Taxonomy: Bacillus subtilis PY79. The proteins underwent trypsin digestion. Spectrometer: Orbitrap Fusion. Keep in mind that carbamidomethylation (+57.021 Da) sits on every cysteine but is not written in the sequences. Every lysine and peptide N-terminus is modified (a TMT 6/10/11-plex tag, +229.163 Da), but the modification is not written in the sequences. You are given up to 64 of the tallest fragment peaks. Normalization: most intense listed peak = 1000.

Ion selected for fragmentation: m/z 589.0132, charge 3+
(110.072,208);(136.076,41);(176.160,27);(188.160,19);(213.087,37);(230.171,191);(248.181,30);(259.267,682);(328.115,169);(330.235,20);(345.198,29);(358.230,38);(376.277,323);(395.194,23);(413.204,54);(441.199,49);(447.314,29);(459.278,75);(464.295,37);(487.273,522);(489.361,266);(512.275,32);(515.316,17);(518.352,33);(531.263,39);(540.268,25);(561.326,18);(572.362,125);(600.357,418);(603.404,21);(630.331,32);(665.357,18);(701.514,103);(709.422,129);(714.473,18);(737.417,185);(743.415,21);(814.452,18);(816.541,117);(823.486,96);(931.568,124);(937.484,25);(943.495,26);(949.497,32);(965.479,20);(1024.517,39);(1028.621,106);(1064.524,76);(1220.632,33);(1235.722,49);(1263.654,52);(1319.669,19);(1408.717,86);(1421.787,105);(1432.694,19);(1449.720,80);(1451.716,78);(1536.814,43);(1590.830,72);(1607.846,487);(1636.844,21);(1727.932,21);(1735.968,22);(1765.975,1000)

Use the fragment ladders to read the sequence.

The precursor appears at m/z 589.0132 with charge 3+; its neutral mass is 1764.018 Da.

y series, read from the C-terminus, starting from water plus a proton (19.018):
y1 376.277: +357.259 = K(+229.16)
y2 489.361: +113.084 = L/I
y4 701.514: +212.153 = a gap, perhaps L/I + V
y5 816.541: +115.027 = D
y6 931.568: +115.027 = perhaps D
y7 1028.621: +97.053 = P
Last y ion to MH+: 736.40 = an unresolved gap

Here is the b series, read from the N-terminus and starting from a proton (1.007):
b? 358.230: +357.223 = a gap, perhaps Q, or A + G, after taking off the terminal +229.16
b? 487.273: +129.043 = E
b? 600.357: +113.084 = L/I
b? 737.417: +137.060 = H
b? 949.497: +212.080 = a gap, perhaps D + P
b? 1064.524: +115.027 = D

Combined: <357.223>ELHP<115.027>D<212.153>LK. These steps give only the mass of each gap. Leu and Ile weigh the same, so both are written L.

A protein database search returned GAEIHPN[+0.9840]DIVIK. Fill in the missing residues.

Gap 357.223 -> [+229.1629]-GA (357.222)
Gap 115.027 -> N[+0.9840] (115.027)
Gap 212.153 -> IV (212.152)
Whole peptide: calculated 1764.019 Da, measured 1764.018.

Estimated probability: 99%
Ions assigned: 110.072 is immonium H | 230.171 is tag ion | 328.115 is internal-PN[+0.9840]D | 330.235 is a2 | 358.230 is b2 | 376.277 is y1 | 441.199 is internal-PN[+0.9840]DI | 459.278 is a3 | 487.273 is b3 | 489.361 is y2 | 540.268 is internal-PN[+0.9840]DIV | 572.362 is a4 | 600.357 is b4 | 630.331 is b10-17^2 | 701.514 is y4 | 709.422 is a5 | 737.417 is b5 | 816.541 is y5 | 931.568 is y6 | 949.497 is b7 | 1028.621 is y7 | 1064.524 is b8